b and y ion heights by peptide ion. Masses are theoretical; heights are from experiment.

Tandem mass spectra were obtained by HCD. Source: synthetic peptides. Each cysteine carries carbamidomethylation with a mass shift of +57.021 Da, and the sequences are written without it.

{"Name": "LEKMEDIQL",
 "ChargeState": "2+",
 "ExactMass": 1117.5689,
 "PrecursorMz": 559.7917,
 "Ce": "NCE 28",
 "masses": [746.339,859.423,243.134,132.102,260.160,876.450,987.482,373.673,438.728,631.312,430.215,494.244,502.269,1005.492,371.229,373.245,748.355],
 "heights": [100,81,69,30,27,27,21,20,17,17,13,13,10,8,5,2,1],
 "ann": ["b6","b7","b2","y1","y2","y7","b8","b6(2+)","y7(2+)","b5","b7(2+)","b8(2+)","b4","y8","b3","y3","y6"]}

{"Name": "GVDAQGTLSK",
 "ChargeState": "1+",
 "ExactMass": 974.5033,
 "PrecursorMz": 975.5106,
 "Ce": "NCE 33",
 "masses": [505.298,704.394,272.124,819.421,234.145,343.161,347.229,448.277,633.357,629.289,742.373,471.220],
 "heights": [100,60,55,40,35,32,32,31,28,17,14,12],
 "ann": ["y5","y7","b3","y8","y2","b4","y3","y4","y6","b7","b8","b5"]}

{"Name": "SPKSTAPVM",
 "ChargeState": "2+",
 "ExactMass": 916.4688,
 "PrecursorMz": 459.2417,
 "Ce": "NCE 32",
 "masses": [572.304,150.058,768.425,335.182,346.180,249.127,185.092,501.267,313.187,669.357,400.219,286.656,733.391],
 "heights": [100,45,11,8,6,4,4,3,3,2,2,2,1],
 "ann": ["b6","y1","b8","b7(2+)","y3","y2","b2","b5","b3","b7","b4","b6(2+)","y7"]}

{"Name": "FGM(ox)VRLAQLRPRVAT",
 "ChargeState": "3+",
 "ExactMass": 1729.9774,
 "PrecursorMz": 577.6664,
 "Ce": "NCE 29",
 "masses": [562.849,120.066,543.325,205.097,594.837,191.103,792.462,352.133,272.166,720.386,406.759],
 "heights": [100,98,94,48,36,29,21,20,13,9,8],
 "ann": ["y10(2+)","y1","y5","b2","b10(2+)","y2","y14(2+)","b3","y5(2+)","b6","y7(2+)"]}

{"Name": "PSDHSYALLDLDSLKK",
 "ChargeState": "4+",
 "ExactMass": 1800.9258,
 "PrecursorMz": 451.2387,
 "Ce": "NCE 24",
 "masses": [550.256,590.351,352.221,436.201,475.324,379.659,558.337,568.965,758.310,818.462,871.394,466.277,238.166,344.140,703.435,492.743,262.609,522.819,295.679,409.735,437.178,931.546,639.869,219.093,275.208,147.113,524.210,388.292,664.312,683.385,687.273,1099.505,539.954,455.926,984.479,606.798,348.882,185.092,501.612,1044.630,426.915],
 "heights": [100,57,41,39,35,29,28,26,23,20,19,18,17,14,14,13,12,11,11,11,10,9,9,9,8,7,7,7,5,5,5,4,2,2,2,2,2,2,1,1,1],
 "ann": ["b10(2+)","y5","y6(2+)","b8(2+)","y4","b7(2+)","y10(2+)","y15(3+)","b7","y7","b8","y8(2+)","y4(2+)","b6(2+)","y6","b9(2+)","b5(2+)","y9(2+)","y5(2+)","y7(2+)","b4","y8","y11(2+)","b4(2+)","y2","y1","b5","y3","b12(2+)","y12(2+)","b6","b10","y14(3+)","y12(3+)","b9","b11(2+)","y9(3+)","b2","y13(3+)","y9","y11(3+)"]}

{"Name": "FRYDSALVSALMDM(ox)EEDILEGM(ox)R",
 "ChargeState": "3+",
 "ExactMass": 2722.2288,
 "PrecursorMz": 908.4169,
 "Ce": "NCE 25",
 "masses": [379.176,508.218,621.302,952.489,1110.558,1223.642,853.420,849.413,978.456,1369.561,995.432,1500.601,1107.499,1354.682,612.325,734.387,1254.534,555.783,750.804,476.748,175.119,1039.521,873.397,520.264,740.336,685.284,627.771,1469.709,807.346,735.358,322.154,677.845],
 "heights": [100,97,89,83,70,53,52,50,49,46,37,30,29,26,23,22,19,19,19,18,17,17,16,15,15,14,13,13,12,11,9,8],
 "ann": ["y3","y4","y5","b8","b10","b11","b7","y7","y8","y11","b17(2+)","y12","y9","b12","b11(2+)","y6","y10","b10(2+)","y12(2+)","b8(2+)","y1","b9","b15(2+)","b9(2+)","b6","y11(2+)","y10(2+)","b13","y13(2+)","b13(2+)","y2","b12(2+)"]}

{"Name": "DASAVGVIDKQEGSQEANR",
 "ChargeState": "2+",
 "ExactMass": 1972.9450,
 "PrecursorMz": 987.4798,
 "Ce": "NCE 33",
 "masses": [1261.577,1374.661,1146.550,1018.455,345.140,761.354,765.879,501.230,1530.751,890.396,815.413,600.299,274.103,444.209,929.966,360.199,894.448,175.119,687.834,850.932,737.368,187.071,573.779,489.242,1473.729,631.292,704.332,617.300,713.383,289.162,1213.606,1084.563,1629.819,828.410,956.505,679.333],
 "heights": [100,87,85,81,77,71,70,67,65,60,47,41,41,36,31,28,26,26,25,25,17,16,15,15,13,13,12,11,10,9,9,8,7,6,3,2],
 "ann": ["y11","y12","y10","y9","b4","y7","y14(2+)","b6","y14","y8","y15(2+)","b7","b3","b5","y18(2+)","y3","y17(2+)","y1","y12(2+)","y16(2+)","y13(2+)","b2","y10(2+)","y4","y13","y11(2+)","y6","y5","b8","y2","b12","b11","y15","b9","b10","b14(2+)"]}

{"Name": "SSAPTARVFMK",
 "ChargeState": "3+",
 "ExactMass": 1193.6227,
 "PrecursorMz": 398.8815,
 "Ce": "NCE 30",
 "masses": [475.268,147.113,852.476,510.787,175.071,949.529,751.428,278.153,554.303,680.391],
 "heights": [100,50,37,27,22,15,12,10,8,2],
 "ann": ["y8(2+)","y1","y7","y9(2+)","b2","y8","y6","y2","y10(2+)","y5"]}

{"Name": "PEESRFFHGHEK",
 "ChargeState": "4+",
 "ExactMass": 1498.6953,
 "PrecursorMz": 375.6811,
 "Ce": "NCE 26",
 "masses": [468.221,382.193,470.236,344.163,235.622,425.207,451.871,147.113,227.103,447.211,408.856,413.214,373.677,356.145,276.155,207.111,304.151,572.786,544.251,363.170,300.143,515.741,607.295,451.219,637.307,612.781,599.278,377.685,893.415,746.347,1087.496,301.149,529.270,754.363],
 "heights": [100,58,54,47,46,41,35,28,26,25,25,20,19,18,16,16,15,15,12,9,9,8,8,8,7,7,6,5,5,4,2,1,1,1],
 "ann": ["y11(3+)","y9(3+)","y4","b8(3+)","y4(2+)","y10(3+)","b11(3+)","y1","b2","b7(2+)","b10(3+)","y3","b6(2+)","b3","y2","y3(2+)","y5(2+)","y9(2+)","b9(2+)","b9(3+)","b5(2+)","b8(2+)","y5","y7(2+)","y10(2+)","b10(2+)","b5","y6(2+)","b7","b6","b9","y7(3+)","y8(2+)","y6"]}